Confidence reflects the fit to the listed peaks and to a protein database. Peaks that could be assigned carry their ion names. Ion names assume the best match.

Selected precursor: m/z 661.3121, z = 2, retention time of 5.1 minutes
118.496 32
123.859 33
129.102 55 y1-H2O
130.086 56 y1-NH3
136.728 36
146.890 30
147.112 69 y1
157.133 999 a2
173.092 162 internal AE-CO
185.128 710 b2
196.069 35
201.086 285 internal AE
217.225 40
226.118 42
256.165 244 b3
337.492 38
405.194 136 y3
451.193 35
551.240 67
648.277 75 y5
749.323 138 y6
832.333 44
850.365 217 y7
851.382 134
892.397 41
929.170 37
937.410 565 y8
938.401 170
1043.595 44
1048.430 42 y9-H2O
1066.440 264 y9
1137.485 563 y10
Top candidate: ALAESTTNEEEK
Certainty: secure
Could also be: none close
Formula: C53H88N14O25; Monoisotopic mass: 1320.6045 Da; Matched intensity: 84%; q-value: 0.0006; Residues the ladder does not order: A1-L2, N8-E9

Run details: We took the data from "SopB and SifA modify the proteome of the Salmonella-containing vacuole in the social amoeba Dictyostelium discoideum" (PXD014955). Organisms in this study: Dictyostelium discoideum and Salmonella enterica subsp. enterica serovar Typhimurium str. 14028S. Recorded for this sample: fraction: gel slice 4. Digestion: trypsin. Spectra were acquired by HCD fragmentation; the instrument was Q Exactive.